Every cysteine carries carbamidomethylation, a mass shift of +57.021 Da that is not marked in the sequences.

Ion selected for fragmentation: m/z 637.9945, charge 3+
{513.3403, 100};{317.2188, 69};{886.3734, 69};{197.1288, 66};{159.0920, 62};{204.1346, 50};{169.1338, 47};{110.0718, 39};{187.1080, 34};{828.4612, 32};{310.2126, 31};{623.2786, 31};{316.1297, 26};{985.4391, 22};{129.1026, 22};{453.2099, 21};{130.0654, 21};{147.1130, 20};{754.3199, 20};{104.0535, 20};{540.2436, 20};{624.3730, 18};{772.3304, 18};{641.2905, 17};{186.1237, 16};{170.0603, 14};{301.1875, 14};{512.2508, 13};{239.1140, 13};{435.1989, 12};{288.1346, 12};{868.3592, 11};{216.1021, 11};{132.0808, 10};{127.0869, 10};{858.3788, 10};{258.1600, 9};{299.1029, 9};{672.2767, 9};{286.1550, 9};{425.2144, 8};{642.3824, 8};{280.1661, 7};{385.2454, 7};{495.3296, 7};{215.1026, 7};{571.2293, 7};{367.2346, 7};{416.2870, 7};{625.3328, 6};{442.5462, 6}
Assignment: DVTHSTMNVVWEPVLGK (prob. 99%)
Molecular formula: C85H134N22O26S | Monoisotopic mass: 1910.9560 Da | Precursor error: +2.9 ppm | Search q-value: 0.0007 | From protein: Collagen alpha-1(XII) chain (Col12a1, Q60847)
Fragment ions:
{513.3403, 100} [y5];{317.2188, 69} [y3];{886.3734, 69} [b8];{197.1288, 66} [internal-PV];{159.0920, 62} [W immonium];{204.1346, 50} [y2];{169.1338, 47} [internal-PV-CO];{110.0718, 39} [H immonium];{187.1080, 34} [a2];{828.4612, 32} [y7];{310.2126, 31} [internal-PVL];{623.2786, 31} [b6-H2O];{316.1297, 26} [internal-WE];{985.4391, 22} [b9];{129.1026, 22} [y1-H2O];{453.2099, 21} [b4];{130.0654, 21} [?];{147.1130, 20} [y1];{754.3199, 20} [b7-H2O];{104.0535, 20} [M immonium];{540.2436, 20} [b5];{624.3730, 18} [y6-H2O];{772.3304, 18} [b7];{641.2905, 17} [b6];{186.1237, 16} [y2-H2O];{170.0603, 14} [?];{301.1875, 14} [?];{512.2508, 13} [a5];{239.1140, 13} [internal-TH];{435.1989, 12} [b4-H2O];{288.1346, 12} [internal-WE-CO];{868.3592, 11} [b8-H2O];{216.1021, 11} [?];{132.0808, 10} [?];{127.0869, 10} [?];{858.3788, 10} [a8];{258.1600, 9} [internal-VW-CO];{299.1029, 9} [?];{672.2767, 9} [?];{286.1550, 9} [internal-VW];{425.2144, 8} [a4];{642.3824, 8} [y6];{280.1661, 7} [?];{385.2454, 7} [?];{495.3296, 7} [?];{215.1026, 7} [b2];{571.2293, 7} [?];{367.2346, 7} [internal-PVLG];{416.2870, 7} [y4];{625.3328, 6} [?];{442.5462, 6} [?]

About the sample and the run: The biological material was derived from Mus musculus. Recorded for this sample: material: plantaris tendon; genotype: wild type; treatment: mechanical overload; time: 7 days overload; extract: 4 M guanidine-HCl soluble fraction. Digestion enzyme: trypsin. Run on Q Exactive.